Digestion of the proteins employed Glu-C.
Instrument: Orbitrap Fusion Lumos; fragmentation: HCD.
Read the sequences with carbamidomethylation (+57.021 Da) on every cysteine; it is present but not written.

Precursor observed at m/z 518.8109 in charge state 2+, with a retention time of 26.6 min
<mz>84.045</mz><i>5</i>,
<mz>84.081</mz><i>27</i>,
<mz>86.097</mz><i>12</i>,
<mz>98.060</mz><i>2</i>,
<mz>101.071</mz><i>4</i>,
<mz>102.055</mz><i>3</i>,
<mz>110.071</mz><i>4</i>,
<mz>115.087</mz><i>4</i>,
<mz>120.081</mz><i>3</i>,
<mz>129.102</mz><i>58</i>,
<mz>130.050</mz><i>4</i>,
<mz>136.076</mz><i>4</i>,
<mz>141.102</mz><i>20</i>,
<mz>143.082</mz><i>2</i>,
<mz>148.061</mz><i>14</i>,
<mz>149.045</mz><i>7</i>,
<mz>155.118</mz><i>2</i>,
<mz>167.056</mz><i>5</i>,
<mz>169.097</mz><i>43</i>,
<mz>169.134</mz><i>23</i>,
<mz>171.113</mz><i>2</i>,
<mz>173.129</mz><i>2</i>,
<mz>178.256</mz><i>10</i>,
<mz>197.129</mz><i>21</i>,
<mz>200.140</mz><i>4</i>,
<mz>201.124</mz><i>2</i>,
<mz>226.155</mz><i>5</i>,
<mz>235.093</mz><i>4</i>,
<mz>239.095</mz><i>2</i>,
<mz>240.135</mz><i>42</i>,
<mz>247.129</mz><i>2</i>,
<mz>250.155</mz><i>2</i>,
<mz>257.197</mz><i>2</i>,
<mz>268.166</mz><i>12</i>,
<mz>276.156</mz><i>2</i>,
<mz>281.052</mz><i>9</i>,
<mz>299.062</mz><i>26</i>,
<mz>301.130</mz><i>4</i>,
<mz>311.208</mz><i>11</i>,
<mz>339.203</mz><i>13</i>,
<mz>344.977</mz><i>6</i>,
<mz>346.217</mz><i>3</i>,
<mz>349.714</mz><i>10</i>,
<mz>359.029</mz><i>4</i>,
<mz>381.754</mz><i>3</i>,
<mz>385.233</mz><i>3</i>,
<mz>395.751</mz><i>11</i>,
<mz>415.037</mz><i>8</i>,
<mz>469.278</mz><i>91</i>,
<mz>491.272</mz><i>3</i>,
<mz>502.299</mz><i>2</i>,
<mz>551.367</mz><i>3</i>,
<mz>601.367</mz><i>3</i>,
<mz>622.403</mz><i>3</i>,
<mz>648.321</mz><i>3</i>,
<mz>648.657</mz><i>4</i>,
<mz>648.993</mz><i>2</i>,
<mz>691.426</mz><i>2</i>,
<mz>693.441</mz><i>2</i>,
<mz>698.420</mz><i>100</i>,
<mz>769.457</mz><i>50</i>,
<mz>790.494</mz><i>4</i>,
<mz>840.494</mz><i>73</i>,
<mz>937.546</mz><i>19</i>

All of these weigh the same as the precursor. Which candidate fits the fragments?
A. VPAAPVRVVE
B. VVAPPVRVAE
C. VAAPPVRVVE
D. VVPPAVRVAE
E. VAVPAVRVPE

Candidate A, VPAAPVRVVE. The b and y ion matches total 18 for A, 3 for B, 14 for C, 3 for D and 5 for E.

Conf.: confident
Peak identities:
y6	698.42
y9++	469.28
y8	840.49
y7	769.46
internal-PA	169.10
internal-PAA	240.14
a2	169.13
b2	197.13
internal-PA-CO	141.10
y9	937.55
y1	148.06
b4	339.20
b3	268.17
a4	311.21
b8++	395.75
y6++	349.71
Imm-E-H2O	84.05
y1-H2O	130.05
b8	790.49
internal-AA-CO	115.09
Imm-E	102.06
b7++	346.22
y7++	385.23
internal-PVRVV	551.37
y5	601.37
y2	247.13
b7	691.43
b3-H2O	250.16
internal-AA	143.08
y4	502.30